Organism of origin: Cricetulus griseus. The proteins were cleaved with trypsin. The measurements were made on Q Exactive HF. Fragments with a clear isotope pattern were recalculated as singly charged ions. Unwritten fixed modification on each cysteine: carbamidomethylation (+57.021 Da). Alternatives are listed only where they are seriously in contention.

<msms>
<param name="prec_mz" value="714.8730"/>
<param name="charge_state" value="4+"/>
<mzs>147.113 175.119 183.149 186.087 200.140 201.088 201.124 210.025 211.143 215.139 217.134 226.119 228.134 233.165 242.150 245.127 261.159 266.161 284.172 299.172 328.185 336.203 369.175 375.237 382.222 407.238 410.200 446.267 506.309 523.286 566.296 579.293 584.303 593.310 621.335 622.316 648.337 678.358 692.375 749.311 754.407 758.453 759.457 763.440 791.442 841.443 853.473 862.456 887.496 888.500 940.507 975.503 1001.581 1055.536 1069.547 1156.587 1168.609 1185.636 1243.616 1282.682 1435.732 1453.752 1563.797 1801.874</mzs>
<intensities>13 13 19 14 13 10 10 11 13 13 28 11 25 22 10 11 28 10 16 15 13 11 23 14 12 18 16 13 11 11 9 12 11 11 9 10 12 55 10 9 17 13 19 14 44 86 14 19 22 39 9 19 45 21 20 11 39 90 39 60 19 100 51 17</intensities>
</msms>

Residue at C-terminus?
The residue is lysine (K).

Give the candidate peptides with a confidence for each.
VVHAVDGIAENGIQPLSSSEVDELIHK 99%

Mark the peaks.
* 147.113 = y1
* 284.172 = y2
* 754.407 = y6
* 853.473 = y7
* 1069.547 = y9
* 1156.587 = y10
* 1243.616 = y11
* 622.316 = y11^2+
* 1453.752 = y13
* 336.203 = b3
* 407.238 = b4
* 506.309 = b5
* 621.335 = b6
* 678.358 = b7
* 791.442 = b8
* 266.161 = y2-H2O
* 1435.732 = y13-H2O
* 1563.797 = y14-H2O
* 763.440 = a8
* 242.150 = internal-GIA
* 299.172 = internal-GIQ

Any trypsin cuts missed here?
No, none.

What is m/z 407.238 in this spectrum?
The peak at m/z 407.238 belongs to b4, i.e. the first 4 residues (VVHA), charge 1+.

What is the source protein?
Paralemmin-1 (H671_5g15072, A0A061I538), residues 222 to 248; it is shared, with other genes numbering 2.

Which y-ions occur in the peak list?
y1, y2, y6, y7, y9, y10, y11 and y13.